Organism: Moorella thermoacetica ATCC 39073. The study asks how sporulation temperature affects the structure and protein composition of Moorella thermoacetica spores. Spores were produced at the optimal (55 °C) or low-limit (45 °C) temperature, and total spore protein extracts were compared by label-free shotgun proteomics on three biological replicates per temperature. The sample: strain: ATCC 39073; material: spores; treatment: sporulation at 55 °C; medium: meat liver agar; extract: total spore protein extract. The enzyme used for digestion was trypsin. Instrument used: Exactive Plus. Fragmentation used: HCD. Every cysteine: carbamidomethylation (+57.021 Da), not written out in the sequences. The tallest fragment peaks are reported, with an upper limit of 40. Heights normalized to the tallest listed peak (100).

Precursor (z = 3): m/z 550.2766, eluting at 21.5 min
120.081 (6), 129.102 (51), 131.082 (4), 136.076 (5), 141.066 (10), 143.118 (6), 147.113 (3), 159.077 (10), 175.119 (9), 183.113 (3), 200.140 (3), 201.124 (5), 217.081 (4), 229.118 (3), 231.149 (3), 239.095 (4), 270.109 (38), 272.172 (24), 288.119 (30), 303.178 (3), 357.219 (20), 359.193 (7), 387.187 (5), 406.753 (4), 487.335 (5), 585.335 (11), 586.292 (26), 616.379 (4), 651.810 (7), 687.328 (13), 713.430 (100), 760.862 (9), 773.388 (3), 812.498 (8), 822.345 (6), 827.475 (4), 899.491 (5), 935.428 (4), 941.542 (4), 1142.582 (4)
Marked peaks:
175.12,y1
272.17,y2
586.29,y5
827.48,y7
1142.58,y10
651.81,y11^2
687.33,y12^2
760.86,y13^2
822.35,b7
935.43,b8
120.08,immonium F
Sequence: KFACGEEIKGQEPR (confidence 99%)
Modified residues: only the fixed ones
Theoretical neutral mass: 1647.8039 Da
Likely interfering peptide: ASEVPEAIRK [z=2] - y1 147.11, b2 159.08, b3 288.12, b4 387.19, y4 487.34, y5 616.38, y6 713.43, y7 812.50, y8 941.54